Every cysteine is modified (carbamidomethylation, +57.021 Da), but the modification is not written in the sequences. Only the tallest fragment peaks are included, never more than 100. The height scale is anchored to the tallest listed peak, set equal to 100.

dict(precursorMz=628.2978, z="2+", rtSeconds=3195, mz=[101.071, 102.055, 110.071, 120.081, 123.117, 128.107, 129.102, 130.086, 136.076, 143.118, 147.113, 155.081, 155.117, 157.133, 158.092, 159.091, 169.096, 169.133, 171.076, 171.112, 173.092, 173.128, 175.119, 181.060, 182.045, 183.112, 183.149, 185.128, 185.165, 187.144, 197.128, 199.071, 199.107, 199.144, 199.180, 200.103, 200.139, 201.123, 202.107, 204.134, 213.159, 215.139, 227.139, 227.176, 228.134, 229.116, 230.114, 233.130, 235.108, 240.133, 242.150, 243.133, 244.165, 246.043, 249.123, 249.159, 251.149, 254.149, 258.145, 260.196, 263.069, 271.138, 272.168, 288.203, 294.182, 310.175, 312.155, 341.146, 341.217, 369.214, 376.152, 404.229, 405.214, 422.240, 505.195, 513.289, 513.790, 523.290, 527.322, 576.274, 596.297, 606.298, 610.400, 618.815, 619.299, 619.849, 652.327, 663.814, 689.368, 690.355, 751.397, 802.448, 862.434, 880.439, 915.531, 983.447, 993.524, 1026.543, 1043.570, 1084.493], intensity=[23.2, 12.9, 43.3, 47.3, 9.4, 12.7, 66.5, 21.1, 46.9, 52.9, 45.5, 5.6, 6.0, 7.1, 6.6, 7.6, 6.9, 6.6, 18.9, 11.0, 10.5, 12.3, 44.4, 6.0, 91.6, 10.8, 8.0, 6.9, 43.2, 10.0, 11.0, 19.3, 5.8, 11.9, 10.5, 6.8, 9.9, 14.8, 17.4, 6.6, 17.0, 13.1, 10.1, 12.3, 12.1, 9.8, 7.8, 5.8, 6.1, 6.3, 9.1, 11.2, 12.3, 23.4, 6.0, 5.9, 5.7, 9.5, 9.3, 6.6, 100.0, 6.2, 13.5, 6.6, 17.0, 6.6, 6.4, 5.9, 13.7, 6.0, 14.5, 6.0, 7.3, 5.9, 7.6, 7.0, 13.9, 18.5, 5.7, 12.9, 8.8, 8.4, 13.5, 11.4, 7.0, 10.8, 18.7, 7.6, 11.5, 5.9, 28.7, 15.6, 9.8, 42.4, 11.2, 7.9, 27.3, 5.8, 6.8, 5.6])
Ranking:
- DM(ox)IEVETQFK - 99%
PTMs: oxidation on M2 | Elemental formula: C54H86N12O20S | Precursor mass error: +0.7 ppm | Share of listed intensity explained: 36% | From protein: Endoplasmic reticulum aminopeptidase 1 (Erap1, Q9EQH2) | Residues: 680-689 | Measured neutral mass: 1254.581 Da
Peak assignments: 101.071 imm(Q); 102.055 imm(E); 120.081 imm(F); 129.102 y1-H2O; 130.086 y1-NH3; 147.113 y1; 199.071 b2-CH4SO; 263.069 b2; 294.182 y2; 312.155 b3-CH4SO; 376.152 b3; 404.229 y3-H2O; 405.214 y3-NH3; 422.240 y3; 505.195 b4; 523.290 y4; 596.297 parent-CH4SO++; 652.327 y5; 751.397 y6; 862.434 y7-H2O; 880.439 y7; 993.524 y8
Likely co-fragmented peptide: LVQLILHEYK (2+), giving 213.159 b2; 310.175 y2; 341.217 b3; 576.274 y4; 802.448 y6; 915.531 y7

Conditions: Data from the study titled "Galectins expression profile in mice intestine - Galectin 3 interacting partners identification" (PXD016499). organism=Mus musculus. Recorded for this sample: strain: C57BL/6; material: jejunum enterocytes. The protease used was trypsin. Fragmentation was done with HCD.